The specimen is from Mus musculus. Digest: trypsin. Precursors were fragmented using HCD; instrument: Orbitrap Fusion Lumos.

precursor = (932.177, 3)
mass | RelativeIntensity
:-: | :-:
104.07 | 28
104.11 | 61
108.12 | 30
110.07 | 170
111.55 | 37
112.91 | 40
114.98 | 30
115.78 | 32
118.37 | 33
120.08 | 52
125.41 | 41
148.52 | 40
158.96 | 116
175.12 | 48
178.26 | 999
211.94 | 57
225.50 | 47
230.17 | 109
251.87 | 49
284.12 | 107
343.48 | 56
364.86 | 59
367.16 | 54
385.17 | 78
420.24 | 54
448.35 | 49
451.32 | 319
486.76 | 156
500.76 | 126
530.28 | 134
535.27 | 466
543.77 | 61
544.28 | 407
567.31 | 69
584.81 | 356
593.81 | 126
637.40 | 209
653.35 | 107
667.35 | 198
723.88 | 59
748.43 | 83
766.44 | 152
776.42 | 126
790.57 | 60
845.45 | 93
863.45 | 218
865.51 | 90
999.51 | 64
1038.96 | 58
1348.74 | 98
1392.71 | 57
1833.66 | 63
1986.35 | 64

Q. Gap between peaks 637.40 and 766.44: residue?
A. They sit 129.04 apart, and that matches glutamate (E) (residue mass 129.04).

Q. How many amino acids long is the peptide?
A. Peptide length = 19 residues.

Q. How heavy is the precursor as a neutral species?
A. 2793.509 Da = 3 × (m/z − 1.00728).

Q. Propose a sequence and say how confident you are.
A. [TMTpro]-DGLWSHSVFLPADTVVEWK[TMTpro] (high, 99%)

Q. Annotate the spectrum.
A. {"535.27": "b7-H2O^2+", "544.28": "b7^2+", "584.81": "b8-H2O^2+", "451.32": "y1", "863.45": "b5", "637.40": "y2", "667.35": "b9^2+", "110.07": "immonium H", "766.44": "y3", "776.42": "b4", "500.76": "b6^2+", "593.81": "b8^2+", "284.12": "internal-PAD", "1348.74": "y9", "845.45": "b5-H2O", "865.51": "y4", "748.43": "y3-H2O", "385.17": "internal-PADT", "723.88": "b10^2+", "420.24": "b1", "120.08": "immonium F"}

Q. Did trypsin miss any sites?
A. None present.

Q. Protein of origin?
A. Starch-binding domain-containing protein 1 (Stbd1, Q8C7E7), residues 284 to 302.

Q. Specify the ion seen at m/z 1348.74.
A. The ion at m/z 1348.74 is y9, corresponding to the last 9 residues (PADTVVEWK), charge 1+.